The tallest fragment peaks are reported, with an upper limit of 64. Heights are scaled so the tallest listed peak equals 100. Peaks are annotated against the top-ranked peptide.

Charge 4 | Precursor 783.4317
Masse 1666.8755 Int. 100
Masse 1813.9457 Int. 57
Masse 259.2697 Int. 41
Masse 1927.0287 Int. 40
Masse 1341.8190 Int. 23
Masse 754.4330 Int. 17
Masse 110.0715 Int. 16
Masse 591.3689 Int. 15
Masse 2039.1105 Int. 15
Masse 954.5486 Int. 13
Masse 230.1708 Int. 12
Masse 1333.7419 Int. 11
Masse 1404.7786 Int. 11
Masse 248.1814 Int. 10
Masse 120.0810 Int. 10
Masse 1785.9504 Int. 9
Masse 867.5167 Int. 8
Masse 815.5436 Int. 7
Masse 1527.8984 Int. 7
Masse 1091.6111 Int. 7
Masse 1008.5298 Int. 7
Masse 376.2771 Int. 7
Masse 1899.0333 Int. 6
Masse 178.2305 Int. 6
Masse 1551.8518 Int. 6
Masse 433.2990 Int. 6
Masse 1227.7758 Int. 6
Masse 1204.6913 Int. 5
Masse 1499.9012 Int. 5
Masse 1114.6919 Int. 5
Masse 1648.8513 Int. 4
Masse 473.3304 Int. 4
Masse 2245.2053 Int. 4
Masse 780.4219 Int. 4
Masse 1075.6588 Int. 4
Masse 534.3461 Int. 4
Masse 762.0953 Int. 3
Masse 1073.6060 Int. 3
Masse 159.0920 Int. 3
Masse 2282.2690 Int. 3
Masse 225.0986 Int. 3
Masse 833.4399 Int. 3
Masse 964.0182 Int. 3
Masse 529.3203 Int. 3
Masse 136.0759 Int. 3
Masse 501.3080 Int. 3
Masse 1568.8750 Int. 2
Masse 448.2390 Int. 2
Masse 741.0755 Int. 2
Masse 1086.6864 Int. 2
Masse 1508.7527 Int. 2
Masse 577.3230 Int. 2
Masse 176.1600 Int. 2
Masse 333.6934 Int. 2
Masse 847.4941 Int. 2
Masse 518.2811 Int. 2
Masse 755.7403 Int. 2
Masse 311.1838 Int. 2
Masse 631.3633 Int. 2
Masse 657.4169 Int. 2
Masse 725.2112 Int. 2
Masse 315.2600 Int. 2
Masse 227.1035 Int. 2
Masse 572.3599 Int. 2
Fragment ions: {"y1 +K[+229.1629]": 376.2771, "y2 +G": 433.2990, "y3 +T": 534.3461, "y4 +G": 591.3689, "y5 +Y": 754.4330, "y6 +L": 867.5167, "y7 +S": 954.5486, "y8 +H": 1091.6111, "b3 +[+229.1629]-NSS": 518.2811, "b4 +L": 631.3633, "b6 +SK[+229.1629]": 1075.6588, "b7 +E": 1204.6913, "b8 +E": 1333.7419, "b9 +A": 1404.7786, "b10 +F": 1551.8518, "b11 +D": 1666.8755, "b12 +F": 1813.9457, "b13 +L": 1927.0287, "b13^2+": 964.0182, "y8-18": 1073.6060, "b11-18": 1648.8513, "a12": 1785.9504, "a13": 1899.0333, "int(HS)": 225.0986, "imm H": 110.0715, "imm F": 120.0810, "imm Y": 136.0759, "whole tag": 230.1708}
Sequence: [+229.1629]-NSSLSK[+229.1629]EEAFDFLIHSLYGTGK[+229.1629] [secure]
Modifications: a TMT 6/10/11-plex tag on the N-terminus, a TMT 6/10/11-plex tag on K6 and a TMT 6/10/11-plex tag on K22 | Molecular formula: C134[13C]12H227N30[15N]3O42 | Precursor mass error: +0.7 ppm | Explained intensity: 67% | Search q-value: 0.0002 | Protein match: Pyrroline-5-carboxylate reductase 3 (proG, Q00777) | Protein positions: 191-212

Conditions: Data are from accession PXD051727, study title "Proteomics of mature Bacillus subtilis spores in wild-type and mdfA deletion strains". Species: Bacillus subtilis PY79. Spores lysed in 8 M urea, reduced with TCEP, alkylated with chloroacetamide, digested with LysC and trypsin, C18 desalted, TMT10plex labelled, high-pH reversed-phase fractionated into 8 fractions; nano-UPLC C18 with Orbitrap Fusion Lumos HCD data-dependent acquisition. The sample: strain: PY79; material: mature spores; extract: high pH reversed-phase peptide fraction; fraction: 7. The sample was digested using trypsin.